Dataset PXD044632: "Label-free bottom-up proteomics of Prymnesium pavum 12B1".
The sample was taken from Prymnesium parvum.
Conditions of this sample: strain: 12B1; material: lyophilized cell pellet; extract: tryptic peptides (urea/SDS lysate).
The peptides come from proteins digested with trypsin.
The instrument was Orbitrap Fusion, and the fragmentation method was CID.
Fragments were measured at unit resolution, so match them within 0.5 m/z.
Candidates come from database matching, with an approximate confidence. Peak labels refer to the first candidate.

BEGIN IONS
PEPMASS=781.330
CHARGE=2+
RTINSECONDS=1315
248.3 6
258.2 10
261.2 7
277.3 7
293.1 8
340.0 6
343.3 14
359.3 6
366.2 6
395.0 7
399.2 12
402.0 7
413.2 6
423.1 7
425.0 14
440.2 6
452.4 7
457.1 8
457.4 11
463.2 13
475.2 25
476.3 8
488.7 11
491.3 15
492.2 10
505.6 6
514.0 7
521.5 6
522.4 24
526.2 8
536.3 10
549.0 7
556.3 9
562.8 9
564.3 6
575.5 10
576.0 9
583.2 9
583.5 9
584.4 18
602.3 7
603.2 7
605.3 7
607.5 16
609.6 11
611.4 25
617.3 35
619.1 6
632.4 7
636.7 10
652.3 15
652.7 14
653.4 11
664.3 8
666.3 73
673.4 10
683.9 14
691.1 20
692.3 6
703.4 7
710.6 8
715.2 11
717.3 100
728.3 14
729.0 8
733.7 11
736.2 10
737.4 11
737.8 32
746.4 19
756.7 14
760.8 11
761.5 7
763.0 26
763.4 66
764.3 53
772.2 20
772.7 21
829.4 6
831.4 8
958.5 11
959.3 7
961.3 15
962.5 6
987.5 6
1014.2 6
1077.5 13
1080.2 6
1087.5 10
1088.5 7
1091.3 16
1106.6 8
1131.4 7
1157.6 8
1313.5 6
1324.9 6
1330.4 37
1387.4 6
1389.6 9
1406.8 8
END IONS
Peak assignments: 475.2 y5, 961.3 y11, 703.4 y14 2+ +WEE, 343.3 b2 +RW, 715.2 b6, 958.5 b9 +GGE, 1087.5 b10 +E, 1330.4 b13 +GGE, 583.2 b4-H2O, 584.4 b4-NH3, 1313.5 b13-NH3, 476.3 y5 iso1, 959.3 b9 iso1, 962.5 y11 iso1, 1088.5 b10 iso1
Peptide: RWEEGGGGEEGGEGR (good, 90%)
Elemental formula: C62H92N22O26
Explained intensity: 14%
Bond coverage: 7 of 14
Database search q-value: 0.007
Species: Prymnesium parvum
Precursor neutral mass: 1560.645 Da